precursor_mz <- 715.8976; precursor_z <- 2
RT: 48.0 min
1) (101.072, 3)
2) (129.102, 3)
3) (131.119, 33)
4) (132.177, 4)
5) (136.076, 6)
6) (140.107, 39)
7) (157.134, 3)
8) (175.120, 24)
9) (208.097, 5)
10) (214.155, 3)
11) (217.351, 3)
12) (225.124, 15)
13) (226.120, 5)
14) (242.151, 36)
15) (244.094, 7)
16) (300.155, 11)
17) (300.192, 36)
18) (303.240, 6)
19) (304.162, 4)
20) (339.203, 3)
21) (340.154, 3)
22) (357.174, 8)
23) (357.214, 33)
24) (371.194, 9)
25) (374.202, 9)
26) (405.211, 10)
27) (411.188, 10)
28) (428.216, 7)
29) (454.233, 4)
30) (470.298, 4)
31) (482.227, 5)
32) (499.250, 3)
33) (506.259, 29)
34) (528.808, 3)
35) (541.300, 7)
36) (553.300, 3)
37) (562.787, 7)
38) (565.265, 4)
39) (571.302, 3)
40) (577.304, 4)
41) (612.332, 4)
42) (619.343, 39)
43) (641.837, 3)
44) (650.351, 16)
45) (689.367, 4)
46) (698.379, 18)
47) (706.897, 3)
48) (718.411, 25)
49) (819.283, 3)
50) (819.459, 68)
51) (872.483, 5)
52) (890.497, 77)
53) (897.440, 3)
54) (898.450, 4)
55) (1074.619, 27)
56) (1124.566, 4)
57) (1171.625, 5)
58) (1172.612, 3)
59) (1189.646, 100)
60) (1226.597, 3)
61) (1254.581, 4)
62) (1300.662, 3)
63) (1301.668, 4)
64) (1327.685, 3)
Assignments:
  175.120 y1
  304.162 y2
  405.211 y3
  506.259 y4
  619.343 y5
  718.411 y6
  819.459 y7
  890.497 y8
  1074.619 y9
  1189.646 y10
  242.151 b2
  357.174 b3
  541.300 b4
  612.332 b5
  872.483 y8-H2O
  528.808 y9-H2O++
  1171.625 y10-H2O
  1172.612 y10-NH3
  650.351 y11-H2O++
  225.124 b2-NH3
  340.154 b3-NH3
  214.155 a2
  706.897 p-H2O++
  244.094 int(QD)
  300.155 int(DK(prop))
  339.203 int(K(prop)AT-H2O)
  357.214 int(K(prop)AT)
  371.194 int(DK(prop)A)
  428.216 int(QDK(prop))
  499.250 int(QDK(prop)A)
  101.072 immonium Q
Best candidate: LQDK(prop)ATVLTTER - 0.90
Calculated mass: 1429.7777 Da
Backbone bonds with an ion: 10 of 11
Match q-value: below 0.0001
Protein's organism: Homo sapiens
Order not fixed by the main ion series: L1-Q2

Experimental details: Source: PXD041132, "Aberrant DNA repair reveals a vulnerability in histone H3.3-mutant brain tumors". Sample origin: Homo sapiens. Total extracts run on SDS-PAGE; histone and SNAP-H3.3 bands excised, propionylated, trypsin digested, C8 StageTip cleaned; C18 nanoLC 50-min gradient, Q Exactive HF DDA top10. The sample: strain: U2OS; material: cells (histone gel bands from total extract). Protease: trypsin. The mass spectrometer used was Q Exactive HF, with HCD as the fragmentation method.